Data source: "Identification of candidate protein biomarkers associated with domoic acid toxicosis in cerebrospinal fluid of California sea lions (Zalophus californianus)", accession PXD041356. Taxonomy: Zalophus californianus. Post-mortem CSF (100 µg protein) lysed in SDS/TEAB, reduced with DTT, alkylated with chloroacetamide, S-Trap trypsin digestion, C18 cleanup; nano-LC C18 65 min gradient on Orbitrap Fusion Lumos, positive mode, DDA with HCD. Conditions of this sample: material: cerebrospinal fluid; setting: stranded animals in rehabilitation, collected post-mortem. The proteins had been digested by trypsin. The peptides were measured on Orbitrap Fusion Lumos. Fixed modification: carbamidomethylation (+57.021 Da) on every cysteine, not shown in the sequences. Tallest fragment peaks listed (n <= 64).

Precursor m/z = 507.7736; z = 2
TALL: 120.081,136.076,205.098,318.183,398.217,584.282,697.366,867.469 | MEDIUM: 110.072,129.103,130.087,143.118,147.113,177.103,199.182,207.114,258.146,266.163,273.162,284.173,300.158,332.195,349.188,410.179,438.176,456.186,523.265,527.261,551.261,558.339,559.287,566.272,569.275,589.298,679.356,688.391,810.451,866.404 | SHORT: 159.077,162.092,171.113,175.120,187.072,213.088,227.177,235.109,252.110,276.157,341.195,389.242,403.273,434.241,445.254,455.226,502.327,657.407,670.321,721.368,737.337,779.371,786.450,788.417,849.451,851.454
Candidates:
1. FGLLGEGGHK (0.99)
Chemical formula: C46H71N13O13
Theoretical neutral mass: 1013.5294 Da
Matched intensity: 71%
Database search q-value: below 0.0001
Source protein: Complement C4-B-like (LOC113927201, A0A6J2DQU4)
Protein's organism: Zalophus californianus
Identified fragments:
* 147.113 = y1
* 284.173 = y2
* 341.195 = y3
* 398.217 = y4
* 527.261 = y5
* 584.282 = y6
* 697.366 = y7
* 349.188 = y7++
* 810.451 = y8
* 867.469 = y9
* 434.241 = y9++
* 205.098 = b2
* 318.183 = b3
* 129.103 = y1-H2O
* 130.087 = y1-NH3
* 266.163 = y2-H2O
* 566.272 = y6-H2O
* 679.356 = y7-H2O
* 177.103 = a2
* 143.118 = internal GL-CO
* 159.077 = internal GE-CO
* 171.113 = internal GL
* 187.072 = internal GE
* 199.182 = internal LL-CO
* 227.177 = internal LL
* 252.110 = internal GGH
* 300.158 = internal LGE
* 110.072 = Imm-H
* 120.081 = Imm-F